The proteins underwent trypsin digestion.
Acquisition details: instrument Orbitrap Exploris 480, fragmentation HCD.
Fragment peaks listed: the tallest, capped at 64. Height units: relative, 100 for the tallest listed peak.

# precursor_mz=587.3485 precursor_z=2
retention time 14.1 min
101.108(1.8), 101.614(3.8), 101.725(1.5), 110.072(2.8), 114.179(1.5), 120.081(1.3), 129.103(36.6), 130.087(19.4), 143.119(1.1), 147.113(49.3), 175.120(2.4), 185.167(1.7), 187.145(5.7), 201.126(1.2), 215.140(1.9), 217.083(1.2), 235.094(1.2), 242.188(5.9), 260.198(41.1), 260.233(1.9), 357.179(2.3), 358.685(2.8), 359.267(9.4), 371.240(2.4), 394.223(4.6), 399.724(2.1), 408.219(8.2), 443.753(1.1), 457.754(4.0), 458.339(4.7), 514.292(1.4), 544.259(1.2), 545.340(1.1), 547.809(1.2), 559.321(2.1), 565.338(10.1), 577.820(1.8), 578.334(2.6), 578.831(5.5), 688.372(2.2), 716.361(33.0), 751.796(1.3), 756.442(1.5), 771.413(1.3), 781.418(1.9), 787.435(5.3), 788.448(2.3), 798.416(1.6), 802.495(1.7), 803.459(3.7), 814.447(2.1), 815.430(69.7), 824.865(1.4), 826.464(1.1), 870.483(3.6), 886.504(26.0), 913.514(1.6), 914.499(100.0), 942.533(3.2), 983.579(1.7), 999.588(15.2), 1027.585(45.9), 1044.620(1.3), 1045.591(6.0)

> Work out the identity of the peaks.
{"147.11": "y1", "260.20": "y2", "359.27": "y3", "458.34": "y4", "803.46": "y7", "215.14": "b2", "371.24": "b3", "716.36": "b6", "358.69": "b6²⁺", "815.43": "b7", "408.22": "b7²⁺", "914.50": "b8", "457.75": "b8²⁺", "1027.59": "b9", "514.29": "b9²⁺", "129.10": "y1-H2O", "130.09": "y1-NH3", "242.19": "y2-H2O", "942.53": "y8-NH3", "187.15": "a2", "787.44": "a7", "886.50": "a8", "999.59": "a9", "578.83": "parent-NH3²⁺", "217.08": "int SE", "101.11": "imm. K"}

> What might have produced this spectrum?
#1 TIRSEEVVLK - 99%

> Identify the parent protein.
Serine/threonine protein kinase (SAMN02745219_01084, A0A1M6E0S9, Desulfofundulus thermosubterraneus), residues 669 to 678.

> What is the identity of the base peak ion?
It is b8 at m/z 914.499: the first 8 residues (TIRSEEVV), charge 1+.

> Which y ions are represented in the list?
y1, y2, y3, y4 and y7.